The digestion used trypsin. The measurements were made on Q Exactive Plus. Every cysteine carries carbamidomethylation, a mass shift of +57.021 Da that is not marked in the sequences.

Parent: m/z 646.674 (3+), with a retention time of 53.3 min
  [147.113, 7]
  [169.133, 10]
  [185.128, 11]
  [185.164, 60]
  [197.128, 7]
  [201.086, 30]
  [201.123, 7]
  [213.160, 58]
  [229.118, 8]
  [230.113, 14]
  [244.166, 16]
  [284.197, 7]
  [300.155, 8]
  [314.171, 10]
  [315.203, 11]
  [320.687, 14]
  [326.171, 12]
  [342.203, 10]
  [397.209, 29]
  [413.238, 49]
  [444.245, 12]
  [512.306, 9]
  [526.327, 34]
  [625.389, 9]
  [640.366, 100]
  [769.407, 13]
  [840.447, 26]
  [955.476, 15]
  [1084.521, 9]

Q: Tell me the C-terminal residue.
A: Lysine (K)

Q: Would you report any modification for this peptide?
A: No reportable modification.

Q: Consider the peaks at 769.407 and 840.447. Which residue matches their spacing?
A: gap=71.040; residue=alanine (A); residue mass=71.037

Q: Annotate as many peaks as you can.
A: 147.113: y1; 169.133: internal-PV-CO; 185.128: internal-AI; 185.164: a2; 197.128: internal-PV; 201.086: internal-EA; 201.123: internal-VT; 213.160: b2; 229.118: internal-VE; 230.113: internal-TQ; 244.166: y2; 284.197: internal-AIV; 300.155: internal-VEA; 314.171: internal-EAI; 315.203: y3; 320.687: y6 2+; 326.171: internal-EPV; 342.203: b3; 397.209: internal-AEPV; 413.238: b4; 444.245: y4; 526.327: b5; 625.389: b6; 640.366: y6; 769.407: y7; 840.447: y8; 955.476: y9; 1084.521: y10

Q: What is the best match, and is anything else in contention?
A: LVEAIVTQEDAEPVEAPK
Match probability: 0.99